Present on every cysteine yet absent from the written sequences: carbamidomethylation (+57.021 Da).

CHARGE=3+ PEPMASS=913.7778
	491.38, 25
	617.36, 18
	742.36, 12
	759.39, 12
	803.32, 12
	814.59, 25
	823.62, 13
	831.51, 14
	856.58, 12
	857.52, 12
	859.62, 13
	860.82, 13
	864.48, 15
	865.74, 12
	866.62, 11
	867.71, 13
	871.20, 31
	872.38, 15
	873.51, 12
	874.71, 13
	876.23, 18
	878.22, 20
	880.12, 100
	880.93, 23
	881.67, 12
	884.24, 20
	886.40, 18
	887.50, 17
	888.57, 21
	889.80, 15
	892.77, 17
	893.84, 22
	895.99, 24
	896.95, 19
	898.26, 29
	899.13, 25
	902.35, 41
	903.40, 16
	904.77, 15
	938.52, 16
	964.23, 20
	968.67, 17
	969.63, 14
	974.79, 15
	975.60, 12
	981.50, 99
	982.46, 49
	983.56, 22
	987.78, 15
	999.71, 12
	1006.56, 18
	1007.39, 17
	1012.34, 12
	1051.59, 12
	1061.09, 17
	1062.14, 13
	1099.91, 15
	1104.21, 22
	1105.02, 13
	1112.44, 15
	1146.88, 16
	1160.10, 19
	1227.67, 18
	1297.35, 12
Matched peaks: y6 742.36, y9 +PAA 981.50, y10 +M 1112.44, y19++ 1104.21, b7 938.52, b8 +I 1051.59, b13++ 814.59, b14++ +M 880.12, b16++ +PA 964.23, b17++ +A 999.71, b19++ +FM(+15.99) 1146.88, b22++ +GML 1297.35, b14-H2O++ 871.20, y9 isotope 982.46
Candidates: {"IQYKEYIIEGFENMPAAFM(+15.99)GMLK": "weak", "IQYKEYIIEGFENMPAAFMGM(+15.99)LK": "very weak"}
Species: Homo sapiens
Observed mass: 2738.312 Da

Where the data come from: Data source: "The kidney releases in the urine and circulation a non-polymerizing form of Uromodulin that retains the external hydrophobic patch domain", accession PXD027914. The sample comes from Homo sapiens. Experimental condition: method: Orbitrap Fusion Lumos, trypsin digest, CID. Digestion of the proteins employed trypsin. Ion dissociation was performed by CID. Low-resolution MS/MS; allow 0.5 m/z on fragment masses.